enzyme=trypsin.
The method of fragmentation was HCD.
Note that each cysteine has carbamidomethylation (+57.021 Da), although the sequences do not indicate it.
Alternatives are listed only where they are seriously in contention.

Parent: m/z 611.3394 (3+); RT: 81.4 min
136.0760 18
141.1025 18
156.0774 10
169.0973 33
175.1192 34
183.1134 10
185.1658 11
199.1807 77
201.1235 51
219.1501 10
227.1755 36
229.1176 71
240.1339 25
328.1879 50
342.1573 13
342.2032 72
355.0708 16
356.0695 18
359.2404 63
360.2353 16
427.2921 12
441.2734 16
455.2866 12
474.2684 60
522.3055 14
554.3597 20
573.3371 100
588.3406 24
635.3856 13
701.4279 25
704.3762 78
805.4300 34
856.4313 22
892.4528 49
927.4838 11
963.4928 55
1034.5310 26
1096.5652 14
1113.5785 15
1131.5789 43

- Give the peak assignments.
  175.1192: y1; 359.2404: y3; 474.2684: y4; 573.3371: y5; 704.3762: y6; 805.4300: y7; 892.4528: y8; 963.4928: y9; 1034.5310: y10; 1131.5789: y11; 227.1755: b2; 342.2032: b3; 455.2866: b4; 554.3597: b5; 701.4279: b6; 1113.5785: y11-H2O; 199.1807: a2; 427.2921: a4; 141.1025: int. PA-CO; 169.0973: int. PA; 201.1235: int. LD-CO; 229.1176: int. LD; 240.1339: int. PAA; 328.1879: int. DIV; 441.2734: int. LDIV

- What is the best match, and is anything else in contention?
  1. LLDIVFPAASTMVDIAR: confident

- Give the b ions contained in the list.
  b2, b3, b4, b5 and b6.

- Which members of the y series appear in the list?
  y1, y3, y4, y5, y6, y7, y8, y9, y10 and y11.

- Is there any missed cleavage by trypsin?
  Missed cleavages: none.

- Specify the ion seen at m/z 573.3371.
  You are looking at y5 at m/z 573.3371, which corresponds to the last 5 residues (VDIAR), charge 1+.